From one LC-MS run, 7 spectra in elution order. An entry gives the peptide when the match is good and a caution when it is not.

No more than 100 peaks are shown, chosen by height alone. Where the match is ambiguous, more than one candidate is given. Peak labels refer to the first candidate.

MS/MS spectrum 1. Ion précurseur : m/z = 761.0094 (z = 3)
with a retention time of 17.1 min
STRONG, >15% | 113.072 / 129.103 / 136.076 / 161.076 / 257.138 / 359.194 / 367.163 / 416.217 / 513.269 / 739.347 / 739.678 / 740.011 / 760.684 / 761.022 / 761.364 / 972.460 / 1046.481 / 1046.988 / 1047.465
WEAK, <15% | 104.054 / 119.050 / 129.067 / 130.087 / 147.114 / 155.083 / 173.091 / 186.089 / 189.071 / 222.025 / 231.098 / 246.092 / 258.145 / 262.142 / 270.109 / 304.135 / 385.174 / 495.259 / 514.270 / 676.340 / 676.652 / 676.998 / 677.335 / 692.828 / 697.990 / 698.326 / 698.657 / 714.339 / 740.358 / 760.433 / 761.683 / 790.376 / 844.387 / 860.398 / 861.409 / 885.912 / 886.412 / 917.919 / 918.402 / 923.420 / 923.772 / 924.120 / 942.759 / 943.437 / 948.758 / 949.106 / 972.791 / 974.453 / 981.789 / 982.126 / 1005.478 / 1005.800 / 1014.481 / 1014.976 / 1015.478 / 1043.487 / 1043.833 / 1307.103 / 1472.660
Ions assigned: y1 = 147.114, y14(2+) = 860.398, y15(2+) = 917.919, y16(2+) = 974.453, y18(2+) = 1046.481, y18(3+) = 697.990, b2 = 189.071, b3 = 246.092, y1-H2O = 129.103, y1-NH3 = 130.087, y2-H2O = 258.145, y15-CH4SO(2+) = 885.912, y18-CH4SO(2+) = 1014.481, a2 = 161.076, parent-CH4SO(3+) = 739.347, imm M = 104.054, imm Y = 136.076, y18(3+) isotope = 698.326, y18(3+) 2nd isotope = 698.657, parent-CH4SO(3+) isotope = 739.678, parent-CH4SO(3+) 2nd isotope = 740.011, y15-CH4SO(2+) isotope = 886.412, y18-CH4SO(2+) isotope = 1014.976, y18-CH4SO(2+) 2nd isotope = 1015.478, y18(2+) isotope = 1046.988
Candidate: GMGSIDAM[+15.9949]REGSSDRYFQEK as its M+1 isotope 90%
Explained intensity: 35%
Precursor neutral mass: 2280.006 Da (M+1 peak)
Stretches of unproven order: G1-M2, A7-E19

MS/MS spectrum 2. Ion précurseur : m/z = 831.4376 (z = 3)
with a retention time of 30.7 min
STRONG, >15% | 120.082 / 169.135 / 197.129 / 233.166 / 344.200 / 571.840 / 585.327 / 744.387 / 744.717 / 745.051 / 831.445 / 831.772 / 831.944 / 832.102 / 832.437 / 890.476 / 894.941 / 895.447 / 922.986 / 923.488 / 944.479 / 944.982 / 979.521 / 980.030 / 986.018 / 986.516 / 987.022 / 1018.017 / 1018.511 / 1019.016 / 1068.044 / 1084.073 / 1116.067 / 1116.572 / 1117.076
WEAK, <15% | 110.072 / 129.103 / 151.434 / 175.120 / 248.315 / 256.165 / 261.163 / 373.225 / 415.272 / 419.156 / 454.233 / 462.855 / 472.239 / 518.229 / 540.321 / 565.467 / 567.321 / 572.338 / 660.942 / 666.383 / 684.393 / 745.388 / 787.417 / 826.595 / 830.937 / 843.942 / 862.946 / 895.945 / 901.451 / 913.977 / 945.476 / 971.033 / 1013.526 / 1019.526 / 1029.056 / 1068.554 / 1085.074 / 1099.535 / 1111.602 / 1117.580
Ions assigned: y1 = 175.120, y3 = 373.225, y8 = 890.476, y16(2+) = 894.941, y17(2+) = 944.479, y18(2+) = 1018.017, y20(2+) = 1116.067, y20(3+) = 744.387, b2 = 261.163, y16-CH4SO(2+) = 862.946, y18-CH4SO(2+) = 986.018, y20-CH4SO(2+) = 1084.073, a2 = 233.166, int. PVF = 344.200, imm H = 110.072, imm F = 120.082, y20(3+) isotope = 744.717, y20(3+) 2nd isotope = 745.051, y20(3+) 3rd isotope = 745.388, y16(2+) isotope = 895.447, y16(2+) 2nd isotope = 895.945, y17(2+) isotope = 944.982, y17(2+) 2nd isotope = 945.476, y18-CH4SO(2+) isotope = 986.516, y18-CH4SO(2+) 2nd isotope = 987.022, y18(2+) isotope = 1018.511, y18(2+) 2nd isotope = 1019.016, y18(2+) 3rd isotope = 1019.526, y20(2+) isotope = 1116.572, y20(2+) 2nd isotope = 1117.076, y20(2+) 3rd isotope = 1117.580
Candidate: FIPVFVSENM[+15.9949]VGHKLGEFAPTR as its M+1 isotope 80%; else FIPVFVSENMVGH[+15.9949]KLGEFAPTR as its M+1 isotope 10%
The fragments leave the site open.
Precursor neutral mass: 2491.291 Da (M+1 peak)

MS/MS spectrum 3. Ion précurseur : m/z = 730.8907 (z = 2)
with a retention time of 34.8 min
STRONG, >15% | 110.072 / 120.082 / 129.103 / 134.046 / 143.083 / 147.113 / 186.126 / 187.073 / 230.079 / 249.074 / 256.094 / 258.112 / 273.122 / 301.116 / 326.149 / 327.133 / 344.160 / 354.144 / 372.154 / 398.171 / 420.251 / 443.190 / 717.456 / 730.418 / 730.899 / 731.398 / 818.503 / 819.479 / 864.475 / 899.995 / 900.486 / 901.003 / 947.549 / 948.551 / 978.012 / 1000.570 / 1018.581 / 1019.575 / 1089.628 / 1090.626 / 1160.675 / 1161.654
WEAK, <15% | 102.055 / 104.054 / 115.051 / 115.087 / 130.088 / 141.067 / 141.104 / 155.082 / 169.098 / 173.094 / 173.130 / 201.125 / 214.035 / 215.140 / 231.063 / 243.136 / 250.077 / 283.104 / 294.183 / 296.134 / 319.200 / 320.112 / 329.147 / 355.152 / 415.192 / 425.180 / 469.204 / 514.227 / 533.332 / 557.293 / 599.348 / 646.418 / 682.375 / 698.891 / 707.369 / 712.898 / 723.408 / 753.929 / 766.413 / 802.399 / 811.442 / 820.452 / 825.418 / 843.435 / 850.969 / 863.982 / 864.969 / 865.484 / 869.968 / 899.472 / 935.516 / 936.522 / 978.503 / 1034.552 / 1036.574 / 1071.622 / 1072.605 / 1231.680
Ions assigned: y1 = 147.113, y3 = 319.200, y4 = 420.251, y5 = 533.332, y6 = 646.418, y7 = 717.456, y8 = 818.503, y9 = 947.549, y10 = 1018.581, y11 = 1089.628, y12 = 1160.675, y13 = 1231.680, b2 = 115.051, b3 = 230.079, b4 = 301.116, b5 = 372.154, b6 = 443.190, b7 = 514.227, y1-H2O = 129.103, y1-NH3 = 130.088, y10-H2O = 1000.570, y11-H2O = 1071.622, y11-NH3 = 1072.605, b4-H2O = 283.104, b5-H2O = 354.144, b6-H2O = 425.180, a4 = 273.122, a5 = 344.160, int. AA-CO = 115.087, int. AA = 143.083, int. TA-H2O = 155.082, int. TA = 173.094, int. DA = 187.073, int. LT = 215.140, int. DAA = 258.112, int. DAAA = 329.147, imm E = 102.055, y9 isotope = 948.551, y11 isotope = 1090.626
Candidate: GGDAAAAETALLTATK 99%
Explained intensity: 53%
Precursor neutral mass: 1459.767 Da
Stretches of unproven order: A14-T15

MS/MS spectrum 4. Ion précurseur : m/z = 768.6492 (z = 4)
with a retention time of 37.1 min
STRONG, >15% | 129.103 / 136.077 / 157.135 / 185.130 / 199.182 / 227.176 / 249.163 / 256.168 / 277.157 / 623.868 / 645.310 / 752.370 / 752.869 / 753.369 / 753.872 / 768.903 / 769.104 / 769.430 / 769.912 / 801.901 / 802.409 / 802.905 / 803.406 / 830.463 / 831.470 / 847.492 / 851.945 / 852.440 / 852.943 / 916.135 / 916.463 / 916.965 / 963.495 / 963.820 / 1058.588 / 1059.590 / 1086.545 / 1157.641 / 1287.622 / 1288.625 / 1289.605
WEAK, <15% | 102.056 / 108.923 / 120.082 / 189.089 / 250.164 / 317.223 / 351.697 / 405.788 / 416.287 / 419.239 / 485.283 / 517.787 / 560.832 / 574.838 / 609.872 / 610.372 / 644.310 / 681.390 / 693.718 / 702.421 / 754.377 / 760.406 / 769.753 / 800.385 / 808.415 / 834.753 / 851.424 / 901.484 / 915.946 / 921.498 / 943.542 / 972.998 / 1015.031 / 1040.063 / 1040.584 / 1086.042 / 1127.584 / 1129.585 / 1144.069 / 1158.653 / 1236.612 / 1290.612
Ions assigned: y3 = 419.239, y14(2+) = 752.370, y15(2+) = 801.901, y16(2+) = 851.424, y17(2+) = 915.946, b2 = 185.130, b3 = 256.168, b9 = 901.484, b11 = 1127.584, y11-NH3 = 1287.622, y11-NH3(2+) = 644.310, y18-H2O(2+) = 963.495, a2 = 157.135, imm E = 102.056, y14(2+) isotope = 752.869, y14(2+) 2nd isotope = 753.369, y14(2+) 3rd isotope = 753.872, y15(2+) isotope = 802.409, y15(2+) 2nd isotope = 802.905, y15(2+) 3rd isotope = 803.406, y11-NH3 isotope = 1288.625
Candidate: ALAAMLSKDPEIEVVGAARDGEEGLEMIR as its M+1 isotope 90%
Explained intensity: 31%
Precursor neutral mass: 3070.568 Da (M+1 peak)
Stretches of unproven order: A1-L2, A4-D9, P10-E11, G16-E26, M27-R29

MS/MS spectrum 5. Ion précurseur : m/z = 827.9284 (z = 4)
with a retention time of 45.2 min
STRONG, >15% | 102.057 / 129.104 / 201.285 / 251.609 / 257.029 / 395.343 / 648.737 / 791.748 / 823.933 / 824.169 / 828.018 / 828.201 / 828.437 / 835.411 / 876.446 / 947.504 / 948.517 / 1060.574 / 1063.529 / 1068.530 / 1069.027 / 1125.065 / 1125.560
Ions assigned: y8 = 876.446, y9 = 947.504, y10 = 1060.574, y21(2+) = 1063.529, b21(2+) = 1068.530, b22(2+) = 1125.065, y1-H2O = 129.104, imm E = 102.057, b21(2+) isotope = 1069.027, b22(2+) isotope = 1125.560
Candidate: DQKEIAQVGTISANSDATIGNIIAEAMNKVGK with a sodium ion in place of a proton (+21.982 Da) (unlocalised) 40%
Precursor neutral mass: 3307.684 Da

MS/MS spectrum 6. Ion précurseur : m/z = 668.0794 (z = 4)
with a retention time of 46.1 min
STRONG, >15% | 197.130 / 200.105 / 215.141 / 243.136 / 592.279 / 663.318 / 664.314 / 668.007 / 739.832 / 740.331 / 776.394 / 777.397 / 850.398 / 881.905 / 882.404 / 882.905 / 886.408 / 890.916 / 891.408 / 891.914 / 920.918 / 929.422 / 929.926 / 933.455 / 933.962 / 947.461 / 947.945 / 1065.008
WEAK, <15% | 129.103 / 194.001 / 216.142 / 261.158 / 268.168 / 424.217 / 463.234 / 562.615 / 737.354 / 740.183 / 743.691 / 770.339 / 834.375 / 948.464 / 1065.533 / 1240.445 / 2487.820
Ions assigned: y2 = 261.158, y4 = 463.234, y5 = 592.279, y6 = 663.318, y7 = 776.394, y16(2+) = 850.398, y18(2+) = 929.422, y21(2+) = 1065.008, b2 = 243.136, y1-H2O = 129.103, y18-NH3(2+) = 920.918, b4-H2O = 424.217, a2 = 215.141, int. AQ = 200.105, a2 isotope = 216.142, y7 isotope = 777.397, y18(2+) isotope = 929.926
Candidate: EIAQVGTISANSDATIGNIIAEAMNK with a calcium ion in place of two protons (+37.947 Da); the site is not settled 40%
Precursor neutral mass: 2668.288 Da

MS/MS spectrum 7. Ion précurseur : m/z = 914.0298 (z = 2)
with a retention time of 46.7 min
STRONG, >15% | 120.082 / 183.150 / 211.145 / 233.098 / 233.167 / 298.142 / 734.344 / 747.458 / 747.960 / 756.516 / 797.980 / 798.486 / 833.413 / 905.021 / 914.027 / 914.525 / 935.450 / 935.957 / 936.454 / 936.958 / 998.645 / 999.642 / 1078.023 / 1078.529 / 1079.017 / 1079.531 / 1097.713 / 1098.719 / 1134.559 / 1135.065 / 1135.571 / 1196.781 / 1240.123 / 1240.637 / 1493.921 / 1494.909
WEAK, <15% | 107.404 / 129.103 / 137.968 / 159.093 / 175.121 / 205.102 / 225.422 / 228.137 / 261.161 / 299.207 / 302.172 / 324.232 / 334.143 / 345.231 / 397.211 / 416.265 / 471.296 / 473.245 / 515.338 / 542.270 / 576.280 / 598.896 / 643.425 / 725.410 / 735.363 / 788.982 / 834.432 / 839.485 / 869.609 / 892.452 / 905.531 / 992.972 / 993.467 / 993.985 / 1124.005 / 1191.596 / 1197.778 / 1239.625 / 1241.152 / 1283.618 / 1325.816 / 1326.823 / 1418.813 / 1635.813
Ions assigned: y1 = 175.121, y3 = 345.231, y4 = 416.265, y5 = 515.338, y6 = 643.425, y7 = 756.516, y8 = 869.609, y9 = 998.645, y10 = 1097.713, y11 = 1196.781, y11(2+) = 598.896, y12 = 1325.816, y14 = 1493.921, y14(2+) = 747.458, y15(2+) = 797.980, b2 = 233.098, b3 = 334.143, y15-H2O(2+) = 788.982, a2 = 205.102, parent-H2O(2+) = 905.021, parent(2+) = 914.027, int. VAG = 228.137, int. PAE = 298.142, int. PAEV = 397.211, y14(2+) isotope = 747.960, y15(2+) isotope = 798.486, parent-H2O(2+) isotope = 905.531, parent(2+) isotope = 914.525, y9 isotope = 999.642, y10 isotope = 1098.719, y11 isotope = 1197.778, y12 isotope = 1326.823
Candidate: TMTPAEVVEIIKVAGLR 99%
Explained intensity: 44%
Precursor neutral mass: 1826.045 Da
Stretches of unproven order: T1-M2, P4-A5, G15-L16

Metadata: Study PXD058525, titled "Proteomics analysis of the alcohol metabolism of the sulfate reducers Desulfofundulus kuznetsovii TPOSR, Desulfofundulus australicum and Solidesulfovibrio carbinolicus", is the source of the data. Proteins were subjected to digestion with trypsin. The mass spectrometer used was Orbitrap Exploris 480, with HCD as the fragmentation method.